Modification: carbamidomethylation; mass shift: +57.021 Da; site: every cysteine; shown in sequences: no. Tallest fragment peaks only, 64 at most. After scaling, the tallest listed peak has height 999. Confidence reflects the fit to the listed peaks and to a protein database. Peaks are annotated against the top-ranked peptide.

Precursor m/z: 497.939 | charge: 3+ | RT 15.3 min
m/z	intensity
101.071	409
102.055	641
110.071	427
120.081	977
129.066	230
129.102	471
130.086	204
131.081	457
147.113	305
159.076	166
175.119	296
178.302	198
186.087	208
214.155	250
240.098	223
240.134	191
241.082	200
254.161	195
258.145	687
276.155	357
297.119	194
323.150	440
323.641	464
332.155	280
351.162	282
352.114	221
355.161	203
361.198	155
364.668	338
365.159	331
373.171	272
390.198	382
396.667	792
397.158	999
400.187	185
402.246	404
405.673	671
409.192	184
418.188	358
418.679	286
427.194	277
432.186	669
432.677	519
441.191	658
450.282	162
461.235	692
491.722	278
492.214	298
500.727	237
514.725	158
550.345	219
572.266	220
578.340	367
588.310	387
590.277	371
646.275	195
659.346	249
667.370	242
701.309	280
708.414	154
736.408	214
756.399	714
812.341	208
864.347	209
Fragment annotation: {"y1 +R": 175.119, "y3 +VQ": 402.246, "y5 +AD": 588.310, "y6 +A": 659.346, "y7 +P": 756.399, "y12^2": 667.370, "b2 +SA": 159.076, "b7": 736.408, "a2": 131.081, "a7": 708.414, "imm(Q)": 101.071}
Ranking:
1) SAPRPVQPAADVQR | 90%
Calculated monoisotopic mass: 1490.7954 Da
Protein: Uncharacterized protein (O3P69_020269, A0AAW0TKJ5)
Protein's organism: Scylla paramamosain
Residues the ladder does not order: S1-A2, P3-Q7, A10-D11, V12-Q13

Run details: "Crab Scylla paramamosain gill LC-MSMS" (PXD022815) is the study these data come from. Source organism: Scylla paramamosain. The protease here was trypsin. Mass spectrometer: Orbitrap Fusion Lumos. Fragmentation method: HCD.